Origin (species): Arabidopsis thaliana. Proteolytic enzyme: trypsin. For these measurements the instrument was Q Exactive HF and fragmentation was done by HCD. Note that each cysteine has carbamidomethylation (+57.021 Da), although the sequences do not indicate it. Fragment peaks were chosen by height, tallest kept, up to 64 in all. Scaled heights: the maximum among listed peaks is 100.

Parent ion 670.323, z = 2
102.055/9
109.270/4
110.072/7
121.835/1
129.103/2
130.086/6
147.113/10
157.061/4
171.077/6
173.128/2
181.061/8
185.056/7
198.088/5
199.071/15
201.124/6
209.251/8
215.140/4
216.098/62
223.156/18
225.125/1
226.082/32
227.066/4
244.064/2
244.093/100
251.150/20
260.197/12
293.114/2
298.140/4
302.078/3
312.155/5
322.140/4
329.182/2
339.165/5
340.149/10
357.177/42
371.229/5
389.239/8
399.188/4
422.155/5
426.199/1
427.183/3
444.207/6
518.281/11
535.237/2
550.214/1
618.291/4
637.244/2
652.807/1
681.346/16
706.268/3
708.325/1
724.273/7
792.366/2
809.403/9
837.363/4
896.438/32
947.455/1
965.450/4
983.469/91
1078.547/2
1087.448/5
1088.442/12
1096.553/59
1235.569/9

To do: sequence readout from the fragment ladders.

Precursor m/z = 670.323, charge = 2+, neutral mass = 1338.631 Da.

For the y series, read from the C-terminus and start from water plus a proton (19.018):
y1 147.113: +128.095 = K
y2 260.197: +113.084 = L/I
y3 389.239: +129.042 = E
y4 518.281: +129.042 = E
y5 681.346: +163.065 = Y
y6 809.403: +128.057 = Q
y7 896.438: +87.035 = S
y8 983.469: +87.031 = S
y9 1096.553: +113.084 = L/I
Last y ion to whole peptide (MH+): 243.09 = a gap that may be D + Q, or E + N, or G + W (this step gives no order)

For the b series, read from the N-terminus and start from a proton (1.007):
b2 244.093: +243.086 = a gap that may be D + Q, or E + N, or G + W (this step gives no order)
b3 357.177: +113.084 = L/I
b4 444.207: +87.030 = S

Partial sequence: [243.086 Da]LSSQYEELK. L is written for L/I.

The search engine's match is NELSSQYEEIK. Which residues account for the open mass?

Gap 243.086 -> NE (243.086)
The peptide's calculated mass is 1338.630 Da.

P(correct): 99%
Fragment ions:
102.06 imm E
129.10 y1-H2O
130.09 y1-NH3
147.11 y1
173.13 int(LS-CO)
201.12 int(LS)
216.10 a2
226.08 b2-H2O
227.07 b2-NH3
244.09 b2
260.20 y2
293.11 int(YE)
329.18 a3
339.17 b3-H2O
340.15 b3-NH3
357.18 b3
371.23 y3-H2O
389.24 y3
422.16 int(YEE)
426.20 b4-H2O
427.18 b4-NH3
444.21 b4
518.28 y4
535.24 int(YEEI)
550.21 int(QYEE)
681.35 y5
809.40 y6
896.44 y7
965.45 y8-H2O
983.47 y8
1078.55 y9-H2O
1096.55 y9